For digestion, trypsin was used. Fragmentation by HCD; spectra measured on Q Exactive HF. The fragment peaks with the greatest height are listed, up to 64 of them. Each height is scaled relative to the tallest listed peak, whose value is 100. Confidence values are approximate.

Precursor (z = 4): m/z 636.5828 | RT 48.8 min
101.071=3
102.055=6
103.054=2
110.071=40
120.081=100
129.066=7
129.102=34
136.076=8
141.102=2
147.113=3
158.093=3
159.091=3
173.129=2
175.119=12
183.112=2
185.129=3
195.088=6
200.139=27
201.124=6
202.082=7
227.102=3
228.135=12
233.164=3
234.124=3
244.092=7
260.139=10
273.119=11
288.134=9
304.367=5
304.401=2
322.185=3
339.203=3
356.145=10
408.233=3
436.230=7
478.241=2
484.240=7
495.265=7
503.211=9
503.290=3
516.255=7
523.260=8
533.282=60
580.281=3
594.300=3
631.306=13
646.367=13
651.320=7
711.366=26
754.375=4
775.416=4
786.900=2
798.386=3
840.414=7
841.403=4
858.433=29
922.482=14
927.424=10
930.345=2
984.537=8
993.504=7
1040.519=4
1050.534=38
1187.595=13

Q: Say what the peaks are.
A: 175.119 is y1 | 322.185 is y2 | 436.230 is y3 | 533.282 is y4 | 646.367 is y5 | 775.416 is y6 | 922.482 is y7 | 993.504 is y8 | 1050.534 is y9 | 1187.595 is y10 | 594.300 is y10 2+ | 786.900 is y15 2+ | 228.135 is b2 | 711.366 is b6 | 858.433 is b7 | 158.093 is y1-NH3 | 516.255 is y4-NH3 | 339.203 is b3-NH3 | 840.414 is b7-H2O | 841.403 is b7-NH3 | 200.139 is a2 | 101.071 is int(GA-CO) | 129.066 is int(GA) | 173.129 is int(IS-CO) | 183.112 is int(IS-H2O) | 185.129 is int(AL) | 195.088 is int(HG) | 201.124 is int(IS) | 202.082 is int(SGG) | 227.102 is int(PE) | 273.119 is int(SGGA) | 356.145 is int(PEE) | 484.240 is int(KPEE) | 503.211 is int(PEEF) | 102.055 is imm E | 110.071 is imm H | 120.081 is imm F

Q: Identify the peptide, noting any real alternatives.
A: NIKPEEFISGGALHGAFEIPNFR
Probability correct: 99%

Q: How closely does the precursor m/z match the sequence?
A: The error is +2.1 ppm relative to the theoretical m/z of 636.5815.

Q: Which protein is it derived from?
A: Uncharacterized protein (PCOR1329_LOCUS11967, A0ABN9QKM5, Prorocentrum cordatum), residues 19 to 41.